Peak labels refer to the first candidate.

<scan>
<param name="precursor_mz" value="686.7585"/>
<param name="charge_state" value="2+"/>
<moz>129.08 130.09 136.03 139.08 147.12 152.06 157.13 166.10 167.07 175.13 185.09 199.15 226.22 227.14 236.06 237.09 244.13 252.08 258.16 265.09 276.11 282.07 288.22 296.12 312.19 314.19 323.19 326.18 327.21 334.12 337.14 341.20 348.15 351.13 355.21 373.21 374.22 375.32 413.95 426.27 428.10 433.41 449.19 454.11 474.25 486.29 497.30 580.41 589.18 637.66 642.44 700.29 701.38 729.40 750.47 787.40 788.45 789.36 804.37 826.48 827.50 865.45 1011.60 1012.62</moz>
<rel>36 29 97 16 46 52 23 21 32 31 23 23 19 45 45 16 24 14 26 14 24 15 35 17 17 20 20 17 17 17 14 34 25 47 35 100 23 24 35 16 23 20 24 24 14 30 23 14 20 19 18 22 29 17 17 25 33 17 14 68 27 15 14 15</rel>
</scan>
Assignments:
| m/z | ion |
|---|---|
| 147.12 | y1+ +K |
| 276.11 | y2+ +E |
| 373.21 | y3+ +P |
| 486.29 | y4+ +L |
| 729.40 | y7+ +GGE |
| 826.48 | y8+ +P |
| 413.95 | y8++ |
| 265.09 | b2+ +S[Phospho]P |
| 129.08 | y1-H2O+ |
| 258.16 | y2-H2O+ |
| 355.21 | y3-H2O+ |
| 167.07 | b2-H3PO4+ |
| 334.12 | b3-H3PO4+ |
| 449.19 | b4-H3PO4+ |
| 374.22 | y3+ 13C |
| 827.50 | y8+ 13C |
Possible identities:
- S[Phospho]PS[Phospho]DPGGELPEK, almost certain, 99%
Monoisotopic mass: 1371.4997 Da
Bonds covered: 7 of 11
Order not fixed by the main ion series: S1-P2, S3-D4, G6-E8

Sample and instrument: organism=Mus musculus. Spectrometer: Orbitrap Fusion Lumos. The fragment scans are low resolution (about ±0.5 m/z).